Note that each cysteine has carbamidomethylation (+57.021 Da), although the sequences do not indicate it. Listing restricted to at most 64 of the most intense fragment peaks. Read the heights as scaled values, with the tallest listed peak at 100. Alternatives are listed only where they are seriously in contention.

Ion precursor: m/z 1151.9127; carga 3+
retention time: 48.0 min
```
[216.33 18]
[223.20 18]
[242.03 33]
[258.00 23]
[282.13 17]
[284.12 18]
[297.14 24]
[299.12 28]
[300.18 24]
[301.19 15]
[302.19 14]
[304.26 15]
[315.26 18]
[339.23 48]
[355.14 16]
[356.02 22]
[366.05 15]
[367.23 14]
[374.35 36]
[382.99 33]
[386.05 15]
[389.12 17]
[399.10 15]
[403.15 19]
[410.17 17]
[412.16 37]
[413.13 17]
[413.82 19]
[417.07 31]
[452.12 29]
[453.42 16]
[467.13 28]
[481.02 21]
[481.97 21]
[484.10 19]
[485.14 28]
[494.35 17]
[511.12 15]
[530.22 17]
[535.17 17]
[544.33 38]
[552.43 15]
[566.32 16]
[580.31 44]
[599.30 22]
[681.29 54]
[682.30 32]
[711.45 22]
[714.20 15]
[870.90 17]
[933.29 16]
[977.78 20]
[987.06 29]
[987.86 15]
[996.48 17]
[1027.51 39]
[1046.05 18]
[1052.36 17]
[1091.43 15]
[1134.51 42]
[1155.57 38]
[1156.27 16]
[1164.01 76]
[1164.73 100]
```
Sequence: LGIQSVIVFGIPEEKDDCGTQAYHDHGIVQK (confidence 0.90)
Modified residues: only the fixed ones | Elemental formula: C152H237N41O49S | Precursor error: +3.7 ppm | Matched intensity: 24% | Backbone bonds with an ion: 8 of 30 | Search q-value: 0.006
Assignments: b3+ = 284.12, y3+ = 374.35, b4+ = 412.16, y5+ = 544.33, b6-H2O+ = 580.31, y6+ = 681.29, b7+ = 711.45, y8+ = 933.29, b28+++ = 1027.51, y20++ = 1164.01

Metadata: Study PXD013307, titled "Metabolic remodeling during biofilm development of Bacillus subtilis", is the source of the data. Organism(s): Bacillus subtilis subsp. subtilis NCIB 3610 = ATCC 6051 = DSM 10. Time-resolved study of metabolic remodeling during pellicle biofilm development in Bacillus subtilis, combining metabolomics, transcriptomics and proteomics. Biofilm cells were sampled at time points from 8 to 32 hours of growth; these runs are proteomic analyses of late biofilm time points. Sample details: strain: NCIB 3610; material: pellicle biofilm cells; time: 28 h. The enzyme used for digestion was trypsin. Fragment ions were generated by HCD. Fragment tolerance: 0.5 m/z.